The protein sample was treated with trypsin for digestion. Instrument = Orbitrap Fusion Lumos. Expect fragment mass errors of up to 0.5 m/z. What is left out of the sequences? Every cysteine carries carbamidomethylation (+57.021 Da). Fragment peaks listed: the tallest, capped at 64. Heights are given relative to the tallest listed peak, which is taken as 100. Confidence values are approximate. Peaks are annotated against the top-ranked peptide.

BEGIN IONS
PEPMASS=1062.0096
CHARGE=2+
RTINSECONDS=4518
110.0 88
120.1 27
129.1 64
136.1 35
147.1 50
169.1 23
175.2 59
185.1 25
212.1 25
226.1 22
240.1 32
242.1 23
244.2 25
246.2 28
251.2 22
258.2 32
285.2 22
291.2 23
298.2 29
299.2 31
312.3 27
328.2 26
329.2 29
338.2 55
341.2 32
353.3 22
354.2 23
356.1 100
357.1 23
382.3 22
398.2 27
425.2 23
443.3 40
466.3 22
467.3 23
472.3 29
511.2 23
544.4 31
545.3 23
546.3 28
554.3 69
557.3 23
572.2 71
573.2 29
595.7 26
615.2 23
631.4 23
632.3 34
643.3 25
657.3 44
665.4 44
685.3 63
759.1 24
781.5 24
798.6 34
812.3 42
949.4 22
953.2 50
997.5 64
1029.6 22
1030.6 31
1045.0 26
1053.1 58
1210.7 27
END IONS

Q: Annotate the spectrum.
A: 110.0 -> immonium H; 120.1 -> immonium F; 136.1 -> immonium Y; 175.2 -> y1; 328.2 -> a3; 338.2 -> y2; 356.1 -> b3; 357.1 -> b3 M+1; 425.2 -> b4-H2O; 443.3 -> b4; 466.3 -> y3; 554.3 -> b5-H2O; 572.2 -> b5; 573.2 -> b5 M+1; 657.3 -> a6; 665.4 -> y5; 685.3 -> b6; 798.6 -> b7; 812.3 -> y6; 949.4 -> y7; 953.2 -> y15^2; 1053.1 -> p-H2O^2; 1210.7 -> y9

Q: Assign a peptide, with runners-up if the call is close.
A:
  AFHSELIDFNHFAQQYR [0.99]